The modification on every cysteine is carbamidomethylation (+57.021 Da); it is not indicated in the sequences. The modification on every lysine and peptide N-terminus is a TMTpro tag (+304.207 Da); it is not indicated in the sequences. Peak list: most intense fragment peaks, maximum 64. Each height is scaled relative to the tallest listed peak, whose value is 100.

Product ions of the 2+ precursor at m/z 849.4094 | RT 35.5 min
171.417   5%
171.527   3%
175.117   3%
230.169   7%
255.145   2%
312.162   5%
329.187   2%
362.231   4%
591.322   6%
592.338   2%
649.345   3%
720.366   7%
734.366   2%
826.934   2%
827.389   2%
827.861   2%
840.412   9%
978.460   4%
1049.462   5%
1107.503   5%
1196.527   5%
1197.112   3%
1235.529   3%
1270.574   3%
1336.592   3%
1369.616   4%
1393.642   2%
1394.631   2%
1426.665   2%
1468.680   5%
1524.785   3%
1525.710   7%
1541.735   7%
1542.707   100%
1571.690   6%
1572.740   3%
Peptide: GTGEAEEEYVGPR
Assignment confidence: near certain
Chemical formula: C66[13C]7H113N17[15N]2O27
Precursor mass error: -11.0 ppm
Matched intensity: 30%
Cleavages seen: 9 of 12
Protein match: Bystin (BYSL, Q13895)
Protein's organism: Homo sapiens
Precursor neutral mass: 1696.804 Da
Residues whose order the peaks leave open: G3-E4, A5-E7
Explained peaks:
- p-H2O++, 840.412
- y6, 720.366
- y5, 591.322
- y3-NH3, 312.162
- b8, 1107.503
- y9, 1049.462
- b10, 1369.616
- b7, 978.460
- b1, 362.231
- b4, 649.345
- y1, 175.117
- y11, 1235.529
- y12, 1336.592
- b9, 1270.574
- y3, 329.187
- b11, 1426.665
- y2-NH3, 255.145

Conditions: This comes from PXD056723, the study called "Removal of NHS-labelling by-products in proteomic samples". Organisms in this study: Homo sapiens and Bos taurus. Conditions of this sample: strain: Expi293; material: cell line tryptic peptides; treatment: Tris quench. Digested with trypsin. Instrument used: Orbitrap Ascend. Fragmentation used: HCD.